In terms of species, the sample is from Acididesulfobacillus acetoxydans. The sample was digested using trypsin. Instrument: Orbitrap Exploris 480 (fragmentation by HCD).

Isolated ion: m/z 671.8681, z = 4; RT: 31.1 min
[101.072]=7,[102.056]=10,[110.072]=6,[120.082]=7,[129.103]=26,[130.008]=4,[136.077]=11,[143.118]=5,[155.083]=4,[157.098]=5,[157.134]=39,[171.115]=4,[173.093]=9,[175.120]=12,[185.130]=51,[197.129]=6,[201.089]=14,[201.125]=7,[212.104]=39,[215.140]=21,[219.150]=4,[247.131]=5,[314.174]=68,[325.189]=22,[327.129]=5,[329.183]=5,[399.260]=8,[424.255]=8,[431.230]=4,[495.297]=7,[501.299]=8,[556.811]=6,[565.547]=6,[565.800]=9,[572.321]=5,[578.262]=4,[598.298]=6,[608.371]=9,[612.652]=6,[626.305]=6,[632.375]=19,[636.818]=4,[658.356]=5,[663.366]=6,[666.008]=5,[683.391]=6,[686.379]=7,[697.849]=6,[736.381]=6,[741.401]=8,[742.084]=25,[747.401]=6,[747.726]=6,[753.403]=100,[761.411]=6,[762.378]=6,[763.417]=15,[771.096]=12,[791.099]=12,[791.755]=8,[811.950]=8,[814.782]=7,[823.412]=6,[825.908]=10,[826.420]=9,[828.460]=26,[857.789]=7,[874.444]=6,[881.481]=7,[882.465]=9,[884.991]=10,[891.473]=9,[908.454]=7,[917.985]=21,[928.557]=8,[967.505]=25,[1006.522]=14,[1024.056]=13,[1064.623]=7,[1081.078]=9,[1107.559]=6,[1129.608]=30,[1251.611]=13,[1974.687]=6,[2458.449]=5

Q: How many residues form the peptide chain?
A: Its length is 25 residues.

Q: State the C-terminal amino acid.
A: Arginine (R).

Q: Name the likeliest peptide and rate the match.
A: LAEIPNIVALKEAAGSTDQMSELKR (firm)

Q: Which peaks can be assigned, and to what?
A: 101.072 -> imm(Q), 102.056 -> imm(E), 143.118 -> internal-VA-CO, 157.134 -> a2, 171.115 -> internal-VA, 173.093 -> internal-AE-CO, 175.120 -> y1, 185.130 -> b2, 201.089 -> internal-AE, 212.104 -> internal-PN, 314.174 -> b3, 325.189 -> internal-IPN, 329.183 -> internal-KEA, 424.255 -> internal-PNIV, 495.297 -> internal-PNIVA, 626.305 -> y11(2+), 632.375 -> y5, 753.403 -> y21(3+), 763.417 -> y6, 791.099 -> y22(3+), 825.908 -> y15(2+), 857.789 -> y24(3+), 874.444 -> y7-NH3, 882.465 -> y16(2+), 891.473 -> y7, 917.985 -> y17(2+), 967.505 -> y18(2+), 1006.522 -> y8, 1024.056 -> y19(2+), 1081.078 -> y20(2+), 1107.559 -> y9, 1129.608 -> y21(2+), 1251.611 -> y11